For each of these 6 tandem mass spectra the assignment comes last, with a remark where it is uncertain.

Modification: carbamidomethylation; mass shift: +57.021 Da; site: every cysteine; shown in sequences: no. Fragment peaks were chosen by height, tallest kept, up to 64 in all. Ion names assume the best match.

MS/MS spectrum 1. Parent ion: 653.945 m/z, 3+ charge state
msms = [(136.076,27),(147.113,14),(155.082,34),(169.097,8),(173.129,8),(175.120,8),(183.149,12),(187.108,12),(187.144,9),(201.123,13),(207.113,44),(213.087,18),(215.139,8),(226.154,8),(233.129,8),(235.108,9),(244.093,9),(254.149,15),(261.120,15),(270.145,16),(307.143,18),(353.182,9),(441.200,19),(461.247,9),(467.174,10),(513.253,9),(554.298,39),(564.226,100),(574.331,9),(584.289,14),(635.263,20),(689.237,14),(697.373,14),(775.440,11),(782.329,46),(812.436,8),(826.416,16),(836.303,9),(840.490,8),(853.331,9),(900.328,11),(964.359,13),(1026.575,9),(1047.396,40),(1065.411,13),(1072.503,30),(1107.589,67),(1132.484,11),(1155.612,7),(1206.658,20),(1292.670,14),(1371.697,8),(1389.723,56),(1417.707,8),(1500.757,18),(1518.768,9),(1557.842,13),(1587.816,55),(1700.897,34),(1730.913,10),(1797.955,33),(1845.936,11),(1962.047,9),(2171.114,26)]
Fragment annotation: 564.226 = y4, 782.329 = y6, 1047.396 = b8-H2O, 635.263 = y5, 307.143 = y2, 147.113 = y1, 689.237 = b5, 1065.411 = b8, 964.359 = b7, 467.174 = y3, 836.303 = b6
Proposed peptides:
- FCEHDFQTLFAPCCK, probability 99%
Calculated monoisotopic mass: 1958.8114 Da
Order taken from the database: F1-D5

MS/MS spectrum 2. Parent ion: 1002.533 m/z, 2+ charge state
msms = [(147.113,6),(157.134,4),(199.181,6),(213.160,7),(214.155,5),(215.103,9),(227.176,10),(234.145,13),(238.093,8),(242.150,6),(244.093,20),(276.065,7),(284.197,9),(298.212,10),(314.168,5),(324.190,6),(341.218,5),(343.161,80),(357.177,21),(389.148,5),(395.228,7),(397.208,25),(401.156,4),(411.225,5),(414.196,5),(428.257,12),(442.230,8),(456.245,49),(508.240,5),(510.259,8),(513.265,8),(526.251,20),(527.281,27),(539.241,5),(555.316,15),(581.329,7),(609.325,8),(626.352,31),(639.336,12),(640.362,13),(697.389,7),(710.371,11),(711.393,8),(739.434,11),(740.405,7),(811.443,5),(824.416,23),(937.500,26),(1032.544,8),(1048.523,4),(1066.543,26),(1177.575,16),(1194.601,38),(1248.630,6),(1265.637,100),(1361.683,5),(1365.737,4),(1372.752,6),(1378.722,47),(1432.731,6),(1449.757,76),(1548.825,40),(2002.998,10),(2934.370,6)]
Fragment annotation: 1265.637 = y11, 343.161 = b3, 1449.757 = y13, 456.245 = b4, 1378.722 = y12, 1548.825 = y14, 1194.601 = y10, 626.352 = b6, 1066.543 = y9, 937.500 = y8, 397.208 = y3, 824.416 = y7, 357.177 = int. DQI, 526.251 = y4, 244.093 = int. DQ, 1177.575 = y10-NH3, 555.316 = b5, 234.145 = y2, 639.336 = y5, 710.371 = y6, 739.434 = b7, 284.197 = int. IVA, 215.103 = b2, 609.325 = b6-NH3, 442.230 = int. IAQE, 213.160 = int. IV, 1432.731 = y13-NH3, 242.150 = int. QI, 147.113 = y1, 508.240 = y4-H2O, 214.155 = int. QI-CO, 341.218 = int. QIV, 1365.737 = b13, 1048.523 = y9-H2O
Proposed peptides:
- VDQIVAIAQELNALEYSK, probability 99%
Calculated monoisotopic mass: 2003.0575 Da
Order taken from the database: V1-D2

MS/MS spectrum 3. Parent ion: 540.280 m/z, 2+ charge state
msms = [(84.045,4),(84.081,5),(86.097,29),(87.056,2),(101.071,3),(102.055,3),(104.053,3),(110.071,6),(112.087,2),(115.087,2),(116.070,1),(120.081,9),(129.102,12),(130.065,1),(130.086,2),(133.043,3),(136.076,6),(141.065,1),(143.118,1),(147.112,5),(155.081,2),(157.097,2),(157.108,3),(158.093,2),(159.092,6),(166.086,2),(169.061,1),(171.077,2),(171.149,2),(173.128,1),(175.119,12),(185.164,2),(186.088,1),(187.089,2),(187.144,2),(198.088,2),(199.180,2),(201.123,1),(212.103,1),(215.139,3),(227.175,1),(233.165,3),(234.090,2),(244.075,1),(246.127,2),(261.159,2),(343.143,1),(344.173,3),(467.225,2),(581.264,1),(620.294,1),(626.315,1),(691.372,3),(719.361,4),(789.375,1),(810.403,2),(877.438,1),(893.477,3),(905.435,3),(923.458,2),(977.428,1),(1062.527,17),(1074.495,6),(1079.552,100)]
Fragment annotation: 1079.552 = parent, 175.119 = y1, 159.092 = W immonium, 136.076 = Y immonium, 719.361 = b5, 691.372 = a5, 344.173 = y2-NH3, 905.435 = b6, 157.108 = y1-H2O, 923.458 = y6, 112.087 = R-NH3 immonium, 158.093 = y1-NH3, 87.056 = N immonium, 620.294 = b4
Proposed peptides:
- RNWYVWR, probability 90%
Calculated monoisotopic mass: 1078.5461 Da
Order taken from the database: N2-Y4

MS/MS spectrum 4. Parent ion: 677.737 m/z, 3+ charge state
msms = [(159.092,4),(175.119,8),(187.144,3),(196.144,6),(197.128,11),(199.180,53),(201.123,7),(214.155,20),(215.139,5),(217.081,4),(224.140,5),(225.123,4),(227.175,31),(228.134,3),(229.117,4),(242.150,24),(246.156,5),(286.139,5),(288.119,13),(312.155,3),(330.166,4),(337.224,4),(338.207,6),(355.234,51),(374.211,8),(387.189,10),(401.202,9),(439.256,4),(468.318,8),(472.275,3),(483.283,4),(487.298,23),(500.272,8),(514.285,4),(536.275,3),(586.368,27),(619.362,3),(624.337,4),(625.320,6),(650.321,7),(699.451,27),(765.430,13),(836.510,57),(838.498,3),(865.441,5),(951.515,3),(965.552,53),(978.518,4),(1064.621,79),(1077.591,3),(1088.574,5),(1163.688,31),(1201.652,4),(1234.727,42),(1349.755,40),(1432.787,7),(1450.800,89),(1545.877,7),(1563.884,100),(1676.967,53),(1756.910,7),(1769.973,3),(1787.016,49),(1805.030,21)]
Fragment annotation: 1563.884 = y14, 1450.800 = y13, 1064.621 = y9, 836.510 = y7, 1676.967 = y15, 199.180 = a2, 965.552 = y8, 355.234 = b3, 1787.016 = y16-H2O, 1234.727 = y11, 1349.755 = y12, 227.175 = b2, 1163.688 = y10, 699.451 = y6, 586.368 = y5, 242.150 = int. LQ, 487.298 = y4, 1805.030 = y16, 214.155 = int. LQ-CO, 288.119 = int. TDA, 197.128 = int. LT-H2O, 387.189 = int. TDAV, 401.202 = int. LTDA, 175.119 = y1, 468.318 = b4, 374.211 = y3, 201.123 = int. VE-CO, 1545.877 = y14-H2O, 1432.787 = y13-H2O, 338.207 = b3-NH3, 246.156 = y2, 215.139 = int. LT, 286.139 = int. DAV, 330.166 = int. LTD, 217.081 = int. TD, 229.117 = int. VE, 337.224 = b3-H2O, 483.283 = y8++, 187.144 = int. LT-CO, 312.155 = int. LTD-H2O
Proposed peptides:
- LLQILTDAVVEHLVLQAR, probability 99%
Calculated monoisotopic mass: 2030.1888 Da
Order taken from the database: none

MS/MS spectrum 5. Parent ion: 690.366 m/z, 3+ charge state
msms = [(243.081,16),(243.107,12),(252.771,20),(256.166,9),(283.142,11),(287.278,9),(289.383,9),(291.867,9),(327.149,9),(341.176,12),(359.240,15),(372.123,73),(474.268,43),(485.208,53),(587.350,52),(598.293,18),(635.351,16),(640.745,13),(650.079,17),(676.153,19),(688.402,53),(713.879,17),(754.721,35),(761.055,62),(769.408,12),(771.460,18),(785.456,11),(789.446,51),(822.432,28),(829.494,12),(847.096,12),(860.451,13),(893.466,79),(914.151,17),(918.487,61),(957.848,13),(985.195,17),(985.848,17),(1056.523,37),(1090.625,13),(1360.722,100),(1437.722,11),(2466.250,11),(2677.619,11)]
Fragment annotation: 893.466 = y17++, 771.460 = y7, 341.176 = b4, 256.166 = a3
Proposed peptides:
- VPSGNDVSLNIMAIVDPLSK, probability 60%
- GRVTIFSITGCPFCVRAK, probability 15%

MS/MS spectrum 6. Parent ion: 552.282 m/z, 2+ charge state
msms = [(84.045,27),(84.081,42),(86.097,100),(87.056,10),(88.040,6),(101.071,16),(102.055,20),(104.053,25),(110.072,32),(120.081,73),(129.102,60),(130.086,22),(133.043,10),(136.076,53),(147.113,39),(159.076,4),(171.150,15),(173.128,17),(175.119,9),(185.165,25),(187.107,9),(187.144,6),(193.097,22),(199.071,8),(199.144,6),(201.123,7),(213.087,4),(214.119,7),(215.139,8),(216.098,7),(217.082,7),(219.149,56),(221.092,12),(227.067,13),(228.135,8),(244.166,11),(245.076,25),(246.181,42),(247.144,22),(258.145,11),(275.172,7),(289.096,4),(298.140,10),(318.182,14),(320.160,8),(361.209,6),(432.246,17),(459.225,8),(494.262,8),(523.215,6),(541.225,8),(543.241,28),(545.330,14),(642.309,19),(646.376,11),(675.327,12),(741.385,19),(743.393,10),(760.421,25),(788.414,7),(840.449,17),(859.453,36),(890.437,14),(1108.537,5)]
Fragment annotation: 86.097 = L/I immonium, 129.102 = y1-H2O, 84.081 = K-NH3 immonium, 246.181 = y2, 147.113 = y1, 84.045 = E-H2O immonium, 760.421 = y7, 245.076 = b2, 130.086 = y1-NH3, 102.055 = a1, 432.246 = y4, 545.330 = y5, 227.067 = b2-H2O, 646.376 = y6, 743.393 = y7-NH3, 87.056 = N immonium, 541.225 = b5-H2O, 217.082 = a2, 88.040 = D immonium, 361.209 = y3
Proposed peptides:
- EDVNTIADVK, probability 99%
Calculated monoisotopic mass: 1102.5506 Da
Order taken from the database: E1-D2

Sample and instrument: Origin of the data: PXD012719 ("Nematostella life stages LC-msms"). Organism of origin: Nematostella vectensis. Protein cleavage by trypsin. Acquisition was done on Q Exactive. Processing: isotope clusters collapsed and converted to charge 1; other peaks left as measured.